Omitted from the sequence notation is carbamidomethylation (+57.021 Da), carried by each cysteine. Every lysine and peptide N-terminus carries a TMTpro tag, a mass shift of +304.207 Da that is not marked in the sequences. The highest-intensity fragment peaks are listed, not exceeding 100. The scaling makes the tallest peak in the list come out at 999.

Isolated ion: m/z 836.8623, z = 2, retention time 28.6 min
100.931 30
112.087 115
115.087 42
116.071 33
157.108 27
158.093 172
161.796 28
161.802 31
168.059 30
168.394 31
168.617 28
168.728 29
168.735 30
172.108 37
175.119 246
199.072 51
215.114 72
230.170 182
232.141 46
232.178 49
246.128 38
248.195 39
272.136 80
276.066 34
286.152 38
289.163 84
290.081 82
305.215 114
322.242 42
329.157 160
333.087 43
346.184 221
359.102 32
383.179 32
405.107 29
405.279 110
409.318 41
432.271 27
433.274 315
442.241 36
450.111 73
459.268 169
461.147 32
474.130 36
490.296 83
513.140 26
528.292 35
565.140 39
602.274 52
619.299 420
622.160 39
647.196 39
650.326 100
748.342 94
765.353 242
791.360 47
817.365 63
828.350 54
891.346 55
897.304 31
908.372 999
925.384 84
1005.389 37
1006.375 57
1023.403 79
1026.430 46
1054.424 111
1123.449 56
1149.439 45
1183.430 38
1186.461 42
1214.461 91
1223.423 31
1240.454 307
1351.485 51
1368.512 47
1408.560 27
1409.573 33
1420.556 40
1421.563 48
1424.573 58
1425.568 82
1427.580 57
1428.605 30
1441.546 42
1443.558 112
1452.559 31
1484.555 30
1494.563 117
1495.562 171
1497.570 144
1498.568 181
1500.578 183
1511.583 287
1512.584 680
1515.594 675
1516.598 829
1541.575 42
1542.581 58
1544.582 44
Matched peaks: 112.09 (Imm-R-NH3) | 157.11 (y1-H2O) | 158.09 (y1-NH3) | 175.12 (y1) | 215.11 (y2-NH3) | 232.14 (y2) | 272.14 (y3-NH3) | 276.07 (internal CD) | 289.16 (y3) | 290.08 (internal CE) | 305.22 (cleaved tag) | 329.16 (y4-NH3) | 333.09 (internal GCD) | 346.18 (y4) | 405.11 (internal DCE) | 405.28 (a1) | 433.27 (b1) | 442.24 (y5-NH3) | 450.11 (internal CEC) | 459.27 (y5) | 490.30 (b2) | 565.14 (internal CDCE) | 602.27 (y6-NH3) | 619.30 (y6) | 650.33 (b3) | 748.34 (y7) | 765.35 (b4) | 828.35 (parent-NH3(2+)) | 891.35 (y8-NH3) | 908.37 (y8) | 925.38 (b5) | 1005.39 (y9-H2O) | 1006.38 (y9-NH3) | 1023.40 (y9) | 1026.43 (a6) | 1054.42 (b6) | 1183.43 (y10) | 1186.46 (a7) | 1214.46 (b7) | 1223.42 (y11-NH3) | 1240.45 (y11)
First choice: QGCDCECLGGGR (almost certain)
Modifications: only the fixed ones
Precursor error: +0.7 ppm
Explained intensity: 49%
Backbone bonds with an ion: 11 of 11
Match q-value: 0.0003
Neutral mass: 1671.710 Da
Order not shown by the fragments: none

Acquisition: Biological source: Homo sapiens. Recorded for this sample: strain: PC3; fraction: 18. The protease here was trypsin. Fragment spectra were generated by HCD and measured on Q Exactive.